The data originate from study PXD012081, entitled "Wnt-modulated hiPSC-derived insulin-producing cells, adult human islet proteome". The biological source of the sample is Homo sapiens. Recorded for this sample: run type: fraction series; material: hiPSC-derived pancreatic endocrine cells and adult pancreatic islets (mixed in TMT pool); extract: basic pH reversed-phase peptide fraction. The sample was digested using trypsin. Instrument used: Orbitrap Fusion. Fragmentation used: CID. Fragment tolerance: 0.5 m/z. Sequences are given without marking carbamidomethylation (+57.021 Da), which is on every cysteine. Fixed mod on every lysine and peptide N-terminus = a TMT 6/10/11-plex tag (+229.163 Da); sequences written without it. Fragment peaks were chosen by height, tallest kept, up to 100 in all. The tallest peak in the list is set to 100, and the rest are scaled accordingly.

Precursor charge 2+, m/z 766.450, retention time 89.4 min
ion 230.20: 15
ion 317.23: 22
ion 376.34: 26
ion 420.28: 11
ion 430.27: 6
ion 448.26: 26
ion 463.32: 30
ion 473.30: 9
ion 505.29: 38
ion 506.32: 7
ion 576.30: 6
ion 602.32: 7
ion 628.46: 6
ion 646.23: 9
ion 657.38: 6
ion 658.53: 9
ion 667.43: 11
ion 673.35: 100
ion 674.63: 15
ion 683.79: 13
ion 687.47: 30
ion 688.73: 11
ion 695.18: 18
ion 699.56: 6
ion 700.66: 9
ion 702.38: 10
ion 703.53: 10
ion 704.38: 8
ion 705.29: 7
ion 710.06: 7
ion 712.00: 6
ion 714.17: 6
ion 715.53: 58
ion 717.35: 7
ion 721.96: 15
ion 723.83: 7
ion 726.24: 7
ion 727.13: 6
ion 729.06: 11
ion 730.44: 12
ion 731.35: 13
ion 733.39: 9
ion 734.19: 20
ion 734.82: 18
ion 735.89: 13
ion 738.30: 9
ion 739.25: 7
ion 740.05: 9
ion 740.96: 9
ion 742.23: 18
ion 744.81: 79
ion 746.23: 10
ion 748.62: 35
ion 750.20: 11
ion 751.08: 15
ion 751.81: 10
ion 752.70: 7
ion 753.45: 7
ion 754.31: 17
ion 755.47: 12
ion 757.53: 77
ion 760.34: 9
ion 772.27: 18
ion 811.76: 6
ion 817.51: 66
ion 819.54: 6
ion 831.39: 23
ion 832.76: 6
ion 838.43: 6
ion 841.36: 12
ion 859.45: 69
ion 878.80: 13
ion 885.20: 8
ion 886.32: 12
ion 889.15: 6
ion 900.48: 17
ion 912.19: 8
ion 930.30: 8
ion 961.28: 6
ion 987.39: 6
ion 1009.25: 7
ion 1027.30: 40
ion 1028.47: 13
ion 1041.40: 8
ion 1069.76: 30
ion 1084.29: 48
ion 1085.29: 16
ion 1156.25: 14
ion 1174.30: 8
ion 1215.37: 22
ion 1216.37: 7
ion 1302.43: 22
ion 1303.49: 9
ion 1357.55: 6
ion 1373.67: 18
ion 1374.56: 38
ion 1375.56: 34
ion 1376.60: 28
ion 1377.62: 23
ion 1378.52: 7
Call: SMGPLGSPLSK
Chance of being right: 0.99
Elemental formula: C62[13C]8H120N14[15N]2O19S | Theoretical neutral mass: 1530.8845 Da | Matched intensity: 37% | Bonds covered: 10 of 10 | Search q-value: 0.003 | Protein: Phosphoenolpyruvate carboxykinase, cytosolic [GTP] (PCK1, P35558) | Observed mass: 1530.885 Da | Order not fixed by the main ion series: none
Peak labels: 673.35 [y4], 757.53 [prec-18(2+)], 859.45 [b7], 817.51 [y6], 715.53 [b5], 505.29 [b3], 1069.76 [b9], 463.32 [y2], 448.26 [b2], 376.34 [y1], 317.23 [b1], 772.27 [b6], 754.31 [b6-18], 841.36 [b7-18], 420.28 [a2], 760.34 [y5], 602.32 [b4], 506.32 [b3 M+1], 576.30 [y3], 430.27 [b2-18]